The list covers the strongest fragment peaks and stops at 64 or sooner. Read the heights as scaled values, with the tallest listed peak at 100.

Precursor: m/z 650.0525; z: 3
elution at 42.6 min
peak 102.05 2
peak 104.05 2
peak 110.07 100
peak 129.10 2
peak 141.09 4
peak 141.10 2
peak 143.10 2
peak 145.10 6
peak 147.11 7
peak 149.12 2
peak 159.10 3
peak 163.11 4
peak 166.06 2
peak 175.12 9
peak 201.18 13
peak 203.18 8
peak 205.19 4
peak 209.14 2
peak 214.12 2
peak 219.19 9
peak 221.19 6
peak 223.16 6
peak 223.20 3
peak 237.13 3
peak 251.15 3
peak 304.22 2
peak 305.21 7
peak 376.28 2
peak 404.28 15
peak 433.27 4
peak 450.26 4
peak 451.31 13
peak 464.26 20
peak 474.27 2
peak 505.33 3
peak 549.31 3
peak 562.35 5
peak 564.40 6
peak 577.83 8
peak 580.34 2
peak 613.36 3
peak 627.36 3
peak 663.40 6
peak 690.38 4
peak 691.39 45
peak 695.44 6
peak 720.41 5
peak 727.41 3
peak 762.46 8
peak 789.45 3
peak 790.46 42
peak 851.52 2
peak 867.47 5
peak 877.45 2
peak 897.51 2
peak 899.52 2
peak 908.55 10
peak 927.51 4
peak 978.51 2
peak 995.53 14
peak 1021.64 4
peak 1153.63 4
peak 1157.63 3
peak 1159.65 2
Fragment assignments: 451.31 = y(1), 564.40 = y(2), 695.44 = y(3), 851.52 = y(5), 908.55 = y(6), 1021.64 = y(7), 404.28 = b(1), 505.33 = b(2), 562.35 = b(3), 691.39 = b(4), 790.46 = b(5), 927.51 = b(6), 464.26 = b(6)^2, 549.31 = b(8)^2, 577.83 = b(9)^2, 627.36 = b(10)^2, 376.28 = a(1), 663.40 = a(4), 762.46 = a(5), 899.52 = a(6), 209.14 = internal VH-CO, 214.12 = internal GGV, 223.16 = internal HI-CO, 237.13 = internal VH, 251.15 = internal HI, 102.05 = imm E, 104.05 = imm M, 110.07 = imm H, 305.21 = tag ion
Proposed sequence: (+304.21)-VTGEVHIGGVMLK(+304.21) (0.99)
Probable co-eluting peptide: (+304.21)-QFFVAVER, charge 2, m/z 650.37; its peaks: 175.12 = y(1), 474.27 = y(4), 727.41 = b(3), 867.47 = y(7), 897.51 = b(5)

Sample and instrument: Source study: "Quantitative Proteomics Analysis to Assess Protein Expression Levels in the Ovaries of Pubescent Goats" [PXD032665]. The sample was obtained from Capra hircus. Sample details: strain: Anhui white goat; material: ovary; itraq mix: prepubertal and pubertal ovaries. Digest: trypsin. Recorded on Q Exactive HF.